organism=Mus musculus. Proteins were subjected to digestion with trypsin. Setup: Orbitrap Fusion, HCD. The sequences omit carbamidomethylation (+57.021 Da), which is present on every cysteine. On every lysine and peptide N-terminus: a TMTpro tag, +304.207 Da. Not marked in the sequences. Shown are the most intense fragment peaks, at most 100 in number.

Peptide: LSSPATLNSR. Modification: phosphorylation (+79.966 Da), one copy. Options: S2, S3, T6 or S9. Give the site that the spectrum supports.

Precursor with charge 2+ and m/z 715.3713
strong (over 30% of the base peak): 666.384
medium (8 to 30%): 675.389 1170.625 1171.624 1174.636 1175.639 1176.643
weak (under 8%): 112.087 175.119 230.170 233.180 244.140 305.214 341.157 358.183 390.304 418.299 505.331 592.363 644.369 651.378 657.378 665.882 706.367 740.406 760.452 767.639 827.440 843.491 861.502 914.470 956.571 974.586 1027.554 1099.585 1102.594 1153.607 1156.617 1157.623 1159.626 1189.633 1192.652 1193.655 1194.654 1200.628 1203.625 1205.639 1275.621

site: S9 | peptide: LSSPATLNS[Phospho]R. Fits S9, not T6: b6+ at 861.502 and b7+ at 974.586. ion(s): b3+ at 592.363, b5+ at 760.452 and b6+ at 861.502 | fits: S9 | does not fit: S3. The modification must be on S9, not on S2, to fit b3+ at 592.363, b5+ at 760.452 and b6+ at 861.502.

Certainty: 0.99
Marked peaks:
mz,ion
175.119,y1+
418.299,b1+
505.331,b2+
592.363,b3+
760.452,b5+
861.502,b6+
974.586,b7+
244.140,y2-H3PO4+
358.183,y3-H3PO4+
740.406,y7-H3PO4+
827.440,y8-H3PO4+
914.470,y9-H3PO4+
843.491,b6-H2O+
956.571,b7-H2O+
390.304,a1+
666.384,precursor-H3PO4++
706.367,precursor-H2O++
112.087,immonium R-NH3
305.214,whole tag